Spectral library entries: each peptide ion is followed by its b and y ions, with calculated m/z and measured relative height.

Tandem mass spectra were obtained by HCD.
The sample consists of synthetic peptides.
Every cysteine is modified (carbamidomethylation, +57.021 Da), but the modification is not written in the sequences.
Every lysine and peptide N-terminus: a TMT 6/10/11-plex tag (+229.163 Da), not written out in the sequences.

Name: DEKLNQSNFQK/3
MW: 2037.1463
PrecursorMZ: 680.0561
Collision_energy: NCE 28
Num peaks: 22
326.205 3 y3++
345.197 37 b1
376.276 49 y1
383.226 2 y4++
416.252 16 b3++
472.794 33 b4++
474.240 17 b2
504.334 47 y2
529.816 58 b5++
593.845 95 b6++
637.361 63 b7++
651.403 46 y3
694.383 100 b8++
765.446 33 y4
767.917 48 b9++
782.964 23 y9++
831.946 24 b10++
847.486 37 y10++
852.478 30 y5
980.536 8 y6
1058.625 4 b5
1094.579 7 y7

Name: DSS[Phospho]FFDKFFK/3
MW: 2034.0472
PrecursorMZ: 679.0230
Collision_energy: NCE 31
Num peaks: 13
345.197 23 b1
376.276 28 y1
432.229 6 b2
514.339 100 y4++
523.344 13 y2
571.852 14 y5++
645.387 13 y6++
670.413 19 y3
683.328 5 b7++
718.921 24 y7++
756.862 4 b8++
845.936 9 y9++
1008.391 8 b6

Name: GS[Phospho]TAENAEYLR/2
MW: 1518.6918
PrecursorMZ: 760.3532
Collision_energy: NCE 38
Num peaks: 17
175.119 100 y1
287.192 36 b1
288.203 13 y2
451.266 50 y3
454.190 6 b2
555.238 2 b3
580.309 6 y4
626.275 7 b4
651.346 11 y5
755.317 9 b5
765.389 25 y6
869.360 5 b6
894.432 8 y7
940.397 3 b7
965.469 11 y8
1066.516 18 y9
1069.440 7 b8

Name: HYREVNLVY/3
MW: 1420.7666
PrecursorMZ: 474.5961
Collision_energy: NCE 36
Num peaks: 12
182.081 14 y1
343.700 2 b3++
367.229 2 b1
408.222 5 b4++
457.756 7 b5++
514.777 100 b6++
571.319 12 b7++
607.345 2 y5
620.854 1 b8++
914.505 1 b5
1028.547 14 b6
1141.632 2 b7

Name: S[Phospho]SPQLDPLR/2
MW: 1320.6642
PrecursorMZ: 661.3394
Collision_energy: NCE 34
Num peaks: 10
175.119 18 y1
385.256 100 y3
397.169 7 b1
484.201 2 b2
500.283 2 y4
613.367 1 y5
709.312 2 b4
838.478 5 y7
925.510 4 y8
937.423 12 b6

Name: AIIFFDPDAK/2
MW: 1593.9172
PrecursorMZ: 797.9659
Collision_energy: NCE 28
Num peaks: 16
301.207 19 b1
376.276 8 y1
414.291 33 b2
447.313 61 y2
527.375 30 b3
659.393 100 y4
674.444 16 b4
774.419 10 y5
821.512 9 b5
921.488 7 y6
936.539 52 b6
1068.556 10 y7
1148.619 14 b8
1181.640 8 y8
1219.656 1 b9
1294.724 4 y9

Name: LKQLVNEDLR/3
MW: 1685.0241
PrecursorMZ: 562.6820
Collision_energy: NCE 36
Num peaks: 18
175.119 14 y1
288.203 100 y2
343.254 3 b1
350.760 4 b2++
403.230 2 y3
414.789 11 b3++
471.331 17 b4++
520.865 12 b5++
577.887 8 b6++
642.408 9 b7++
646.315 3 y5
672.396 4 y9++
699.922 100 b8++
745.384 3 y6
756.464 4 b9++
858.468 2 y7
941.655 1 b4
986.527 2 y8

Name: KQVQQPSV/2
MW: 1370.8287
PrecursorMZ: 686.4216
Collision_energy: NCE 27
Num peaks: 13
205.118 2 y2
302.171 31 y3
430.230 4 y4
471.810 9 b4++
535.840 100 b5++
558.288 1 y5
584.366 5 b6++
587.428 3 b1
627.882 24 b7++
715.487 1 b2
814.555 3 b3
942.614 6 b4
1070.672 13 b5

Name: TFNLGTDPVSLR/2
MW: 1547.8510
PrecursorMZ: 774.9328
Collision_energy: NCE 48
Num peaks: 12
175.119 54 y1
288.203 9 y2
331.218 38 b1
375.235 8 y3
474.303 3 y4
478.286 20 b2
571.356 100 y5
592.329 38 b3
705.413 7 b4
762.435 6 b5
863.482 2 b6
978.509 9 b7

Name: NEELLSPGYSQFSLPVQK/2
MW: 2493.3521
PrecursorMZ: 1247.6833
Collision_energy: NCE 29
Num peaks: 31
344.213 5 b1
376.276 18 y1
473.256 10 b2
504.334 17 y2
602.298 23 b3
603.403 1 y3
700.456 100 y4
715.382 37 b4
790.438 3 y12++
813.540 11 y5
828.466 63 b5
833.954 1 y13++
900.572 15 y6
915.498 87 b6
1047.640 12 y7
1069.573 6 b8
1175.699 6 y8
1232.636 12 b9
1262.731 13 y9
1319.668 6 b10
1425.794 3 y10
1447.727 7 b11
1482.815 5 y11
1579.868 60 y12
1594.795 6 b12
1666.900 27 y13
1681.827 9 b13
1779.984 8 y14
1794.911 17 b14
1893.068 3 y15
1991.032 3 b16

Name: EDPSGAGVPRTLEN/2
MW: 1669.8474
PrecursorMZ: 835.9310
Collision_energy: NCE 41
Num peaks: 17
359.213 26 b1
474.240 100 b2
571.292 2 b3
658.325 3 b4
705.383 1 b12++
715.346 6 b5
729.389 9 y6
769.904 3 b13++
786.383 5 b6
843.405 24 b7
885.479 2 y8
942.473 15 b8
956.516 2 y9
1013.537 3 y10
1100.569 3 y11
1197.622 44 y12
1312.649 1 y13

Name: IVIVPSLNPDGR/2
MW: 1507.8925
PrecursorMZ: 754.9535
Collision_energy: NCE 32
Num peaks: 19
175.119 6 y1
232.140 100 y2
343.254 64 b1
442.323 54 b2
444.220 8 y4
555.407 68 b3
558.263 3 y5
654.475 94 b4
671.347 2 y6
758.379 3 y7
838.560 4 b6
855.432 83 y8
951.644 7 b7
954.500 33 y9
1065.687 14 b8
1067.584 40 y10
1166.653 62 y11
1277.767 24 b10
1334.788 3 b11

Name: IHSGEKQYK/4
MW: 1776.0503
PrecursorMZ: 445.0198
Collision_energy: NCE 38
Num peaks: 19
240.660 56 b2++
270.173 17 y2++
284.176 16 b3++
312.687 20 b4++
343.254 85 b1
370.894 16 b6+++
376.276 100 y1
377.208 24 b5++
413.580 6 b7+++
480.313 41 b2
512.831 41 y4++
539.339 58 y2
555.837 20 b6++
577.353 19 y5++
605.863 51 y6++
619.867 8 b7++
624.367 9 b4
649.379 36 y7++
667.398 21 y3

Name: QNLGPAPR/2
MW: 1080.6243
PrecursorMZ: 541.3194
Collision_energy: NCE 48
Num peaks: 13
175.119 43 y1
272.172 22 y2
343.209 3 y3
358.229 45 b1
440.262 9 y4
472.272 100 b2
497.283 14 y5
585.356 26 b3
610.367 5 y6
642.377 64 b4
724.410 6 y7
739.430 4 b5
810.467 2 b6